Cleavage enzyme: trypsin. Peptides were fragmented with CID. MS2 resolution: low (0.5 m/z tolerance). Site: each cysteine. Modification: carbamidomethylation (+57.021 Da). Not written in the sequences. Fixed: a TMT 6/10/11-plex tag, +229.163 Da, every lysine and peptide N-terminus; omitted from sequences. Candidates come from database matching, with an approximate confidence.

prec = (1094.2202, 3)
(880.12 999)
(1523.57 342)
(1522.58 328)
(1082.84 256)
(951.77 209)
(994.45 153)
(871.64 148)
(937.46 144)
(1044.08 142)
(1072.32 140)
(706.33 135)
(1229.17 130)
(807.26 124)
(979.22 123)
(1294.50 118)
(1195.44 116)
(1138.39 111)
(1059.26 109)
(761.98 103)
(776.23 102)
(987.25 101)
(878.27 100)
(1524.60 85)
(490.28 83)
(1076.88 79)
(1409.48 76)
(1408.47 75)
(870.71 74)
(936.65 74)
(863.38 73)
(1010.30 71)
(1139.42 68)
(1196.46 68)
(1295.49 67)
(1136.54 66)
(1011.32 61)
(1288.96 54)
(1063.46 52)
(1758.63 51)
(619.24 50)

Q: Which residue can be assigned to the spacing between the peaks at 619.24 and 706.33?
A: The separation is 87.09, consistent with serine (S) at residue mass 87.03.

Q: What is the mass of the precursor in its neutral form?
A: Mass (neutral) 3279.639 Da, computed as (m/z − 1.00728) × 3.

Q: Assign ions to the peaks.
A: 880.12 -> y15++, 1523.57 -> b14 isotope, 1522.58 -> b14, 951.77 -> b18++, 994.45 -> y17++, 937.46 -> y16++, 1072.32 -> y19++, 706.33 -> y4, 807.26 -> y5, 979.22 -> y7, 1294.50 -> b12, 1195.44 -> y9 or b11, 1138.39 -> b10, 761.98 -> b14++, 776.23 -> b6, 987.25 -> b19++, 878.27 -> y6, 490.28 -> y2 or y7++, 1409.48 -> b13 isotope, 1408.47 -> b13, 870.71 -> y15-H2O++, 863.38 -> b7, 1010.30 -> b8, 1139.42 -> b10 isotope, 1295.49 -> b12 isotope, 1136.54 -> y21++, 1758.63 -> y15, 619.24 -> y3

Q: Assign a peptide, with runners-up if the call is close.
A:
1. SSPAGFSFGAGVNNPPNAAIDTTATSENK: 0.99

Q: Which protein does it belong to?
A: Nuclear pore complex protein Nup153 (Nup153, E9Q3G8), residues 1006 to 1034.

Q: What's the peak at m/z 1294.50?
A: What appears at m/z 1294.50 is b12, namely the first 12 residues (SSPAGFSFGAGV), charge 1+.